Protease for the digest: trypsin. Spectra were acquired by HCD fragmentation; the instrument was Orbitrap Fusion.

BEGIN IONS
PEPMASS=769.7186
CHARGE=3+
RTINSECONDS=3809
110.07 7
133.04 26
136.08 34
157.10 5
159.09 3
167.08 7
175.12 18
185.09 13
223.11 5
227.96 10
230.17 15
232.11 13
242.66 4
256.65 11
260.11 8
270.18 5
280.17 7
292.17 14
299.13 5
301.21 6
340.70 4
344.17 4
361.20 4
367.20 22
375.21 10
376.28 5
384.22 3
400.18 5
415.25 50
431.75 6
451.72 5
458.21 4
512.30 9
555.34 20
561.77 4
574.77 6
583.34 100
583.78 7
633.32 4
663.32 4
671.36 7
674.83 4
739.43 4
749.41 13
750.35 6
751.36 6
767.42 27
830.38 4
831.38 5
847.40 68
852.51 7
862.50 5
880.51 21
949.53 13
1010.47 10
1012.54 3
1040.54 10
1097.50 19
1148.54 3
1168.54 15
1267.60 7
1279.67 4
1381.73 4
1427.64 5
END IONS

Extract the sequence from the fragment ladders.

The precursor's neutral mass is 2306.134 Da, given m/z 769.7186 and charge 3+.

For the y series, read from the C-terminus and start from water plus a proton (19.018):
y1 175.12: +156.10 = R
y2 361.20: +186.08 = W
y? 663.32: +302.12 = a stretch of undetermined residues
y? 750.35: +87.03 = S
y? 847.40: +97.05 = P
y? 1010.47: +163.07 = Y
y? 1097.50: +87.03 = S
y? 1168.54: +71.04 = A
y? 1267.60: +99.06 = V
y? 1427.64: +160.04 = C(+57.02)
Delta (MH+ - last y): 879.50 = a stretch of undetermined residues

The b-ion series, read from the N-terminus, with a start of 1.007 (one proton):
b1 301.21: +300.20 = A with the terminal +229.16
b2 415.25: +114.04 = N
b3 512.30: +97.05 = P
b4 583.34: +71.04 = A
b6 767.42: +184.08 = tentatively P + S, order unknown
b7 880.51: +113.09 = L/I
b8 1040.54: +160.03 = C(+57.02)

Combined: (tmt)-ANPA{184.08}LC(cam)VASYPS{302.12}WR. These steps give only the mass of each gap. L = Leu or Ile.

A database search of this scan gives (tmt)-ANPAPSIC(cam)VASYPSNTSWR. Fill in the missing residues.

184.08 = PS (calculated 184.085)
302.12 = NTS (calculated 302.123)
Its calculated mass is 2306.132 Da, and the precursor gives 2306.134.

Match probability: 99%
Interpreted peaks: 133.04 is immonium C(cam), 136.08 is immonium Y, 157.10 is PS-CO internal, 159.09 is immonium W, 167.08 is PS-H2O internal, 175.12 is y1, 185.09 is PS internal, 230.17 is whole tag, 232.11 is C(cam)V-CO internal, 260.11 is C(cam)V internal, 299.13 is PSN internal, 301.21 is b1, 344.17 is y2-NH3, 361.20 is y2, 400.18 is PSNT internal, 415.25 is b2, 458.21 is PSIC(cam) internal, 512.30 is b3, 555.34 is a4, 583.34 is b4, 663.32 is y5, 739.43 is a6, 749.41 is b6-H2O, 750.35 is y6, 767.42 is b6, 830.38 is y7-NH3, 847.40 is y7, 852.51 is a7, 862.50 is b7-H2O, 880.51 is b7, 1010.47 is y8, 1012.54 is a8, 1040.54 is b8, 1097.50 is y9, 1168.54 is y10, 1267.60 is y11, 1279.67 is b11-H2O, 1427.64 is y12